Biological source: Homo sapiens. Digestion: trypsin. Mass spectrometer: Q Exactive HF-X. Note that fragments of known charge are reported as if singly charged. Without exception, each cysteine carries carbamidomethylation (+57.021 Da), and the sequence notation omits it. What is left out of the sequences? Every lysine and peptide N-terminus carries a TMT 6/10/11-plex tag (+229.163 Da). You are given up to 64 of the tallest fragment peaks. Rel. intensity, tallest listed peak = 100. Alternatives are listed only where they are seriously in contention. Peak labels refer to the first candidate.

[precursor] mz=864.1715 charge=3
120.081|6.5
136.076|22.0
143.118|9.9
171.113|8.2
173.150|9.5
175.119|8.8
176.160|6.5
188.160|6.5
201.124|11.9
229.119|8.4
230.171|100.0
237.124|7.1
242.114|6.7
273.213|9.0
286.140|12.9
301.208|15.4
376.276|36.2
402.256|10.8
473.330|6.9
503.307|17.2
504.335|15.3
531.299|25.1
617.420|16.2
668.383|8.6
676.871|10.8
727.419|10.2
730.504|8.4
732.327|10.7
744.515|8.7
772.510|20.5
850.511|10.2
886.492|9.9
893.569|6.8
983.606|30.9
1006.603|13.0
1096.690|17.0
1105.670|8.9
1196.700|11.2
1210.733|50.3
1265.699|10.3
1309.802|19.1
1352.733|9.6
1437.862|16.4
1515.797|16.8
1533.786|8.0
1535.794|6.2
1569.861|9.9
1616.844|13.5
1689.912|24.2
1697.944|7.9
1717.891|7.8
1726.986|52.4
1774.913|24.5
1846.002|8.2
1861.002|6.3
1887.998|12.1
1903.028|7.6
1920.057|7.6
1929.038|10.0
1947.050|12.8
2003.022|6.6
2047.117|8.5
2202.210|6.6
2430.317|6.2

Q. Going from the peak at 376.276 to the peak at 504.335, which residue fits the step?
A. The peaks are 128.059 apart, matching glutamine (Q) with residue mass 128.059.

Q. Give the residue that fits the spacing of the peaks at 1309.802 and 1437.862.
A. Gap 128.060: glutamine (Q), residue mass 128.059.

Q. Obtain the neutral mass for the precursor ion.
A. Using (m/z − 1.00728) × 3, the mass is 2589.493 Da.

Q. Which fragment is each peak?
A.
136.08 → imm. Y
230.17 → intact tag
376.28 → y1
504.34 → y2
617.42 → y3
730.50 → y4
744.52 → a3
772.51 → b3
893.57 → y5
983.61 → b5
1096.69 → b6
1210.73 → b7
1309.80 → b8
1437.86 → b9
1697.94 → b11
1861.00 → b12
1929.04 → y14-H2O
1947.05 → y14

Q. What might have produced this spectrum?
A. KGQPNLNVQMEYLLQK (prob. 0.99)

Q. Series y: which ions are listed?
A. y1, y2, y3, y4, y5 and y14.

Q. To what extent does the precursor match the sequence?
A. The m/z calculates to 864.1713, so the error is +0.2 ppm.

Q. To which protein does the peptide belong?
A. Thyroid transcription factor 1-associated protein 26 (CCDC59, Q9P031), residues 221 to 236.

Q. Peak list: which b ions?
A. b3, b5, b6, b7, b8, b9, b11 and b12.